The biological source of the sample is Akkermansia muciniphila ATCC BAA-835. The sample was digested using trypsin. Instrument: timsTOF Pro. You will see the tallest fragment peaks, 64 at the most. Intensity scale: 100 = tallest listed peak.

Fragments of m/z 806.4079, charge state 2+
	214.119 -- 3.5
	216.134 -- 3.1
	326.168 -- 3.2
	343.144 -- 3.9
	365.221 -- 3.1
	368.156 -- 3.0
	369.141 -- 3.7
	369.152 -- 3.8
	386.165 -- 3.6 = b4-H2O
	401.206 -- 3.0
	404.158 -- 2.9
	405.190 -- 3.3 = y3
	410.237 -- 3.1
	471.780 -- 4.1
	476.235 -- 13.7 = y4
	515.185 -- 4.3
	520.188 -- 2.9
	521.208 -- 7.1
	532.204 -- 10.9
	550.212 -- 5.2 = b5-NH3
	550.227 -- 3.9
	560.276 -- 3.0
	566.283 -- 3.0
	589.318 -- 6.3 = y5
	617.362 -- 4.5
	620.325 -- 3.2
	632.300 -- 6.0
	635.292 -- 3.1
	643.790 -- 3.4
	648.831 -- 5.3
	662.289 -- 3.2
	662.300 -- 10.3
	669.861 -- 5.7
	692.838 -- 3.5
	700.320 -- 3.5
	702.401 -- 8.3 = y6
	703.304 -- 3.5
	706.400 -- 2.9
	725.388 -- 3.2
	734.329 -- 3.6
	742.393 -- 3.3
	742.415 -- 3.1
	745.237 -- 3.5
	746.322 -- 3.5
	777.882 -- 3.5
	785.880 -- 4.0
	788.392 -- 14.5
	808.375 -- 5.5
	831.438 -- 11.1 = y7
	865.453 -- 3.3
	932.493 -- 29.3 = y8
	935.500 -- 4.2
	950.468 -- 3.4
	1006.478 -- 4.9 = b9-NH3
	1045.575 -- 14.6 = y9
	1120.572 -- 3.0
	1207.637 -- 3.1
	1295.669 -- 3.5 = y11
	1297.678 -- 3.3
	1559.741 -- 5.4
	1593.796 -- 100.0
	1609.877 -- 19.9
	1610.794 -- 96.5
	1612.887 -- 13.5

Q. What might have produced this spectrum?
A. QSTSYITELLAEEK [very strong]

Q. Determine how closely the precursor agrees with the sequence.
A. Calculation gives m/z 806.4092, hence an error of -1.7 ppm.